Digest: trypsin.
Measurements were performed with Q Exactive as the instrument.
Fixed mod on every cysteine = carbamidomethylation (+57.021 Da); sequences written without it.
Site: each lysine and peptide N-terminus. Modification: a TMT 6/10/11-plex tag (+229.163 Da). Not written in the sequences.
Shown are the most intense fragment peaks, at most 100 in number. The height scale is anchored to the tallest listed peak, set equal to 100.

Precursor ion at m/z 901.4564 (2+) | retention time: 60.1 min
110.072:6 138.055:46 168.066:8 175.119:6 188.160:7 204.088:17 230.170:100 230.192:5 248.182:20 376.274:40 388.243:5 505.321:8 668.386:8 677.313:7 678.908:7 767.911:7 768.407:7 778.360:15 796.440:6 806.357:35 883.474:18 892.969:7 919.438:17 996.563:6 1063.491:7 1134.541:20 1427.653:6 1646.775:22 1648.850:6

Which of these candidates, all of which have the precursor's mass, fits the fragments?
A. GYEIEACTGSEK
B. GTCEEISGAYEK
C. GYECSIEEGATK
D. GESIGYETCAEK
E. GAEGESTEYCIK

B fits best.

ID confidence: confident, 99%
Peak annotations: 230.17 intact tag; 376.27 y1; 388.24 b2; 505.32 y2; 668.39 y3; 677.31 b4; 778.36 a5; 796.44 y5; 806.36 b5; 883.47 y6; 919.44 b6; 996.56 y7; 1063.49 b8; 1134.54 b9